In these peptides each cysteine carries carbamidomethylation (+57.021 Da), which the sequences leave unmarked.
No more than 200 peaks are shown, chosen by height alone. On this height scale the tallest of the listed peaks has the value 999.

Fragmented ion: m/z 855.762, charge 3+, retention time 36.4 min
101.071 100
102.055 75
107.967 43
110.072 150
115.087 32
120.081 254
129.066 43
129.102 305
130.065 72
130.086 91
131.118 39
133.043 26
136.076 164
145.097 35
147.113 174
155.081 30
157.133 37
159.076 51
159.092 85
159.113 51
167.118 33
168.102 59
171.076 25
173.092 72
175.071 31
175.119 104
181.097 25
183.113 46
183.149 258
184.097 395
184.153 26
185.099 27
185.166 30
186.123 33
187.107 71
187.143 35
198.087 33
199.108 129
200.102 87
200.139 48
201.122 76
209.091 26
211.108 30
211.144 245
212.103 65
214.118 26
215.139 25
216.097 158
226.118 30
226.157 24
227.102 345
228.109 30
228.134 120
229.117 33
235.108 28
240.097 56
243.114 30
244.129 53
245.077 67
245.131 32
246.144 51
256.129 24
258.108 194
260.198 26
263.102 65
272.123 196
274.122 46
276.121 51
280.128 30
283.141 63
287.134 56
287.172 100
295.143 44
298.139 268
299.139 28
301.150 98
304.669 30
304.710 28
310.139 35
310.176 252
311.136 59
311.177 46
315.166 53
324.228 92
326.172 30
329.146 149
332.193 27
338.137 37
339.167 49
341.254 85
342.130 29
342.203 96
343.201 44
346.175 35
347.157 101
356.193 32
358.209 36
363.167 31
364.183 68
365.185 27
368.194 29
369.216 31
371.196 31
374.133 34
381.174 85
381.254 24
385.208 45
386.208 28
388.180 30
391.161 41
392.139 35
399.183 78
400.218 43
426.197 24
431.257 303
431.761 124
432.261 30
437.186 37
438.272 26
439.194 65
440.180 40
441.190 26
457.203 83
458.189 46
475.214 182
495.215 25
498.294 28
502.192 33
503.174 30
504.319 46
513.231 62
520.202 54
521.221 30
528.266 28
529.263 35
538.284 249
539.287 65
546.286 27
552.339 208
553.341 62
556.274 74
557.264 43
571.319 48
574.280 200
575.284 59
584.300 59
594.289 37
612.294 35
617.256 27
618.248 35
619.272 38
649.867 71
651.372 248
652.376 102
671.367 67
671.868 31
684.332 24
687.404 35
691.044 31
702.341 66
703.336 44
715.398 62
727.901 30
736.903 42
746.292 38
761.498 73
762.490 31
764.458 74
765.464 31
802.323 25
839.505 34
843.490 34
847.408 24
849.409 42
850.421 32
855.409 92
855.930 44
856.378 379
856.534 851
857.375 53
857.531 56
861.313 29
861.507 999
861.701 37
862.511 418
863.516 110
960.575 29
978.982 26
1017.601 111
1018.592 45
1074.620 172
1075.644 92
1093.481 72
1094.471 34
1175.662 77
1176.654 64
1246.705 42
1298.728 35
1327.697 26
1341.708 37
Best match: SSTAQVQFDEPEATGGVPILK(succ)YK
ID confidence: strong, 90%
Modified residues: succinylation on K21 | Explained intensity: 58% | Neutral mass: 2564.264 Da | Order not shown by the fragments: D9-E10, P11-E12
Explained peaks:
mz,ion
861.507,y6
862.511,y6 iso1
227.102,int EP
129.102,y1-18
431.257,y6^2
298.139,int PEA
183.149,int PI-28
120.081,imm. F
310.176,y2
538.284,y3
651.372,y4
211.144,int PI
552.339,int PILK(succ)
574.280,b6
258.108,b3-18
475.214,b5
147.113,y1
1074.620,y9
136.076,imm. Y
216.097,int TGG
329.146,b4-18
199.108,int EP-28
431.761,y6^2 iso1
228.134,int QV
1017.601,y8
863.516,y6 iso2
652.376,y4 iso1
347.157,b4
101.071,imm. Q
301.150,int TAQ
342.203,int LK(succ)
324.228,int PIL
130.086,y1-17
200.102,int AQ
457.203,b5-18
1175.662,y10
102.055,imm. E
764.458,y5
556.274,b6-18
1093.481,b10
173.092,int TA
245.077,int DE
702.341,b7
539.287,y3 iso1
263.102,int FD
283.141,int TAQ-18
513.231,int PEATGG
715.398,int PILK(succ)Y
553.341,int PILK(succ) iso1
575.284,b6 iso1
287.134,int ATGG
520.202,int QFDE
315.166,int TGGV
159.076,int TG
276.121,b3
200.139,int QV-28
311.177,y2 iso1
458.189,b5-17
400.218,int TAQV
849.409,b8
1246.705,y11
736.903,y13^2
391.161,int QFD
145.097,int TA-28
198.087,int TGG-18
356.193,int QVQ
175.071,b2
765.464,y5 iso1
280.128,int PEA-18
727.901,y13-18^2
155.081,int TA-18
388.180,int STAQ
432.261,y6^2 iso2
960.575,y7
342.130,int DEP
235.108,int FD-28
546.286,a6
184.153,int PI-28 iso1
214.118,int GGV
209.091,int EP-18
684.332,b7-18

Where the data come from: organism=Mus musculus. The study asks how lysine succinylation of brain proteins changes after intracerebral hemorrhage in mice. Hemorrhage was induced by collagenase injection into the left striatum, with saline-injected sham controls. Brain tissue was taken 3 days later for label-free quantitative succinylproteomics, with three biological replicates per group. Conditions of this sample: strain: C57BL/6; material: brain tissue; treatment: sham (saline injection); time: 3 days after surgery; extract: succinyllysine-enriched peptides. Peptides were produced with trypsin as the protease. Which instrument and fragmentation? Q Exactive HF and HCD.